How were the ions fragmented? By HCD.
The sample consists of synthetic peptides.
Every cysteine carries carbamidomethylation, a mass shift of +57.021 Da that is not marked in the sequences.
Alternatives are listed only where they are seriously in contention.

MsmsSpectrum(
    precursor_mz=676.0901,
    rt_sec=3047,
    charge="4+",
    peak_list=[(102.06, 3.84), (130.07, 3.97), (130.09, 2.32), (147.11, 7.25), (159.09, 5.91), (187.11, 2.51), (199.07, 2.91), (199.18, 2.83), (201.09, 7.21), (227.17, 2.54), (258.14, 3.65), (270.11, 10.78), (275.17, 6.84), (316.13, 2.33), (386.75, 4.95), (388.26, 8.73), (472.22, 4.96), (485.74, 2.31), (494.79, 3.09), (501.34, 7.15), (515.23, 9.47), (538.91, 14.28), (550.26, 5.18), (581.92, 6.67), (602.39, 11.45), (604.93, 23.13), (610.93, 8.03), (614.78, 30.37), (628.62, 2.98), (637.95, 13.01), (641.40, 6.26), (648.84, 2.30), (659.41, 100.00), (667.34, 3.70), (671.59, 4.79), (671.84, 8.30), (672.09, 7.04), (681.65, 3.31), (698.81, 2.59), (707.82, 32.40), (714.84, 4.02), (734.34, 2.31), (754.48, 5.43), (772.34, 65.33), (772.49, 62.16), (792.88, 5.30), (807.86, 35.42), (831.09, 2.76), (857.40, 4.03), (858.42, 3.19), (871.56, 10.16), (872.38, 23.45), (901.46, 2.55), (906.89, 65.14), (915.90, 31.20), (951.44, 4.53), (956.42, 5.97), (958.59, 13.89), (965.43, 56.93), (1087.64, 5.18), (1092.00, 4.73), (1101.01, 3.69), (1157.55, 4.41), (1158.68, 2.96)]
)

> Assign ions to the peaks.
y1 +K (147.11) | y2 +Q (275.17) | y3 +L (388.26) | y4 +L (501.34) | y5 +T (602.39) | y6 +G (659.41) | y7 +L (772.49) | y7^2 (386.75) | y8 +V (871.56) | y9 +S (958.59) | y10 +E (1087.64) | b9^2 (485.74) | b10^2 +E (550.26) | b11^2 +E (614.78) | b12^2 +W (707.82) | b12^3 (472.22) | b13^2 +E (772.34) | b13^3 (515.23) | b14^2 +A (807.86) | b14^3 (538.91) | b15^2 +E (872.38) | b15^3 (581.92) | b16^2 +S (915.90) | b16^3 (610.93) | b17^2 +V (965.43) | b18^3 +L (681.65) | b20^2 +GT (1101.01) | b20^3 (734.34) | b21^2 +L (1157.55) | y1-NH3 (130.09) | y2-NH3 (258.14) | y6-H2O (641.40) | y7-H2O (754.48) | b12-H2O^2 (698.81) | b16-H2O^2 (906.89) | b17-H2O^2 (956.42) | b20-H2O^2 (1092.00) | precursor-H2O^4 (671.59) | precursor-NH3^4 (671.84) | int(SV) (187.11) | int(LL-CO) (199.18) | int(EA) (201.09) | int(LL) (227.17) | int(EW) (316.13) | Imm-E (102.06) | Imm-W (159.09) | precursor-NH3^4 13C (672.09)

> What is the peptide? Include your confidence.
RRGEAEAEAEEWEAESVLGTLLQK - 99%

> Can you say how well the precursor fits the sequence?
Error -1.6 ppm vs. calculated m/z 676.0911.

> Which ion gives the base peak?
Assignment for m/z 659.41: y6, i.e. the last 6 residues (GTLLQK), charge 1+.